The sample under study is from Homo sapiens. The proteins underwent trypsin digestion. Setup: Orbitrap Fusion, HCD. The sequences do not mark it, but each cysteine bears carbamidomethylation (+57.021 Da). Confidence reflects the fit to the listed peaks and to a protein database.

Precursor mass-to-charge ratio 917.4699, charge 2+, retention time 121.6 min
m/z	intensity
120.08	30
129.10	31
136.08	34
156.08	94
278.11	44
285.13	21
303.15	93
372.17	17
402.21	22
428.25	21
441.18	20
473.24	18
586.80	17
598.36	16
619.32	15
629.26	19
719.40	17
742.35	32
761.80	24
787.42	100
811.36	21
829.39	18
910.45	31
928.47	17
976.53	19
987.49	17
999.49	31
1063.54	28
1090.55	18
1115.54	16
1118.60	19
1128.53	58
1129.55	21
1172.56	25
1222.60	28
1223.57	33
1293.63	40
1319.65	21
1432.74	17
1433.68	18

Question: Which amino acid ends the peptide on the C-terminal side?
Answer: H = histidine.

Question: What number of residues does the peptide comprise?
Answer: It has 16 residues.

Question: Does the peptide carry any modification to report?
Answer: None.

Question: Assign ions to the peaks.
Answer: 156.08 y1 +H, 303.15 y2 +F, 402.21 y3 +V, 719.40 y6 +GFL, 1118.60 y10, 428.25 b4, 987.49 b9, 1115.54 b10 +Q, 1172.56 b11 +G, 586.80 b11²⁺, 1319.65 b12 +F, 1432.74 b13 +L, 285.13 y2-H2O, 120.08 F immonium

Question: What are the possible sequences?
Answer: KLADQCTGLQGFLVFH, 99%

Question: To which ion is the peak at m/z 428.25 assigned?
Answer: The peak at m/z 428.25 is assigned to b4, which represents the first 4 residues (KLAD), charge 1+.

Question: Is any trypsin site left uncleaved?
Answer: 1 left uncut: after K1.

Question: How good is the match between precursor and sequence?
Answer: The mass error is +0.5 ppm, as the calculated m/z is 917.4694.

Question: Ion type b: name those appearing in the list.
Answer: b4, b9, b10, b11, b12 and b13.